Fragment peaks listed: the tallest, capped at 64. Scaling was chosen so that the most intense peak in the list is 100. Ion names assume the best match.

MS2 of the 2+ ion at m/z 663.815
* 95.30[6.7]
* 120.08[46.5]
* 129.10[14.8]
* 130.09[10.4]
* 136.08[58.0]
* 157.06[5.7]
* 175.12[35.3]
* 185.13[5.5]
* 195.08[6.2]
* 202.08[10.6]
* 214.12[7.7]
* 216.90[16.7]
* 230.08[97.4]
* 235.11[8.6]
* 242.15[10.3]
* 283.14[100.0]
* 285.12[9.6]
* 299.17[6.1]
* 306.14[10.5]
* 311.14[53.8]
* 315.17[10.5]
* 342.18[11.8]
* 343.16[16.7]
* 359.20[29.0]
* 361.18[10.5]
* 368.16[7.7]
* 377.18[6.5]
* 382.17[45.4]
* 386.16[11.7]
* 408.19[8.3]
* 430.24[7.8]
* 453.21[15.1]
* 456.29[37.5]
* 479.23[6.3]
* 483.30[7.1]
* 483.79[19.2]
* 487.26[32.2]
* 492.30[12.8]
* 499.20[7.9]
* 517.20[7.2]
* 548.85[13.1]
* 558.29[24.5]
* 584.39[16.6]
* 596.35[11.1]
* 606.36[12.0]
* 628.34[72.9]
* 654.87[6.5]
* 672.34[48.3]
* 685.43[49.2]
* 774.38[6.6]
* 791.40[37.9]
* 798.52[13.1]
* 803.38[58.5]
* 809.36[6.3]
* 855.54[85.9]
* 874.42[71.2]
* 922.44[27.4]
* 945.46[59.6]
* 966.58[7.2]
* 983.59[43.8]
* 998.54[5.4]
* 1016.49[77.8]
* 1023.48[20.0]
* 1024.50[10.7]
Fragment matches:
  120.08 immonium F
  136.08 immonium Y
  175.12 y1
  214.12 int(AAA)
  235.11 int(YA)
  283.14 a2
  306.14 int(YAA)
  311.14 b2
  342.18 y3-NH3
  359.20 y3
  377.18 int(YAAA)
  382.17 b3
  430.24 y4
  453.21 b4
  487.26 y5
  558.29 y6
  672.34 y7
  803.38 y8
  874.42 y9
  945.46 y10
  1016.49 y11
Candidate: FYAAAMNAGAPSR - 99%
Formula: C58H87N17O17S
Backbone bonds with an ion: 10 of 12
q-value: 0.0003
Protein: Folate receptor gamma (FOLR3, P41439)
Precursor neutral mass: 1325.615 Da

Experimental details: Organism(s): Homo sapiens. Recorded for this sample: material: wound fluid; clinical group: fingertip amputation wound; treatment: silicone finger cap. The digest was prepared with trypsin. Source instrument: Q Exactive HF.